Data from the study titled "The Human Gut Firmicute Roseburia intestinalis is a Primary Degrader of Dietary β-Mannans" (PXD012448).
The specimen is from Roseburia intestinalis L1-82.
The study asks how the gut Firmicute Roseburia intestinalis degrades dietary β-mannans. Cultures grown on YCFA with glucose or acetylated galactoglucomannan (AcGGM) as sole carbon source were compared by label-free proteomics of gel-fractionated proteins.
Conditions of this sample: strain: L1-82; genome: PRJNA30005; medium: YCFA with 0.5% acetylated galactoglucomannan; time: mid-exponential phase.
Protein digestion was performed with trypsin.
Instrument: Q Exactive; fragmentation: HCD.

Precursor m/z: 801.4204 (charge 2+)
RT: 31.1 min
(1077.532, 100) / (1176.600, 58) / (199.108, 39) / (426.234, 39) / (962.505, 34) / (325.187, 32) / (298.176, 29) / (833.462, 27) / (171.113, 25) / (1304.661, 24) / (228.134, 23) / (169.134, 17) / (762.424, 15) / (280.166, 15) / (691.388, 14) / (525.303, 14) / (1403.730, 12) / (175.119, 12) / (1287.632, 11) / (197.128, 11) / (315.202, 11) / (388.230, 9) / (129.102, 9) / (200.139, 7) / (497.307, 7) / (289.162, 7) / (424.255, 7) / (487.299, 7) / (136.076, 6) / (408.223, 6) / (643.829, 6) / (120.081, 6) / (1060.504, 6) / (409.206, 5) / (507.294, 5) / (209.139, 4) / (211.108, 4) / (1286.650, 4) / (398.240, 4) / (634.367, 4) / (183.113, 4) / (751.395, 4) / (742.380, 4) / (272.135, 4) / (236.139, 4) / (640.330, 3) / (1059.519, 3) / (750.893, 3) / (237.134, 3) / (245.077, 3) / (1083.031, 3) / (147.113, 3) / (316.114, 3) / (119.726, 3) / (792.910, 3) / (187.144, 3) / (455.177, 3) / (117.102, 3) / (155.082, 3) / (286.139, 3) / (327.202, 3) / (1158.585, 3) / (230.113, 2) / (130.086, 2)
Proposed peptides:
  TPVQVN[Deamidated]EAAGFVVNR [99%]
Modified residues: deamidation on N6; Elemental formula: C70H112N20O23; Calculated monoisotopic mass: 1600.8209 Da; Share of listed intensity explained: 90%; Precursor neutral mass: 1600.826 Da
Explained peaks: y10 at 1077.532, y11 at 1176.600, b2 at 199.108, b4 at 426.234, y9 at 962.505, int(PVQ) at 325.187, b3 at 298.176, y8 at 833.462, a2 at 171.113, y12 at 1304.661, int(VQ) at 228.134, int(PV-CO) at 169.134, y7 at 762.424, b3-H2O at 280.166, y6 at 691.388, b5 at 525.303, y13 at 1403.730, y1 at 175.119, y12-NH3 at 1287.632, int(PV) at 197.128, y3 at 388.230, int(VQ-CO) at 200.139, a5 at 497.307, y2 at 289.162, int(PVQV) at 424.255, y4 at 487.299, b4-H2O at 408.223, y12-H2O²⁺ at 643.829, immonium F at 120.081, y10-NH3 at 1060.504, b4-NH3 at 409.206, b5-H2O at 507.294, y12-H2O at 1286.650, a4 at 398.240, y5 at 634.367, y14²⁺ 13C at 751.395, y14-NH3²⁺ at 742.380, y2-NH3 at 272.135, b6 at 640.330, y10-H2O at 1059.519, y14²⁺ at 750.893, int(N[Deamidated]E) at 245.077, int(N[Deamidated]EA) at 316.114, precursor-NH3²⁺ at 792.910, int(VQV) at 327.202, y11-H2O at 1158.585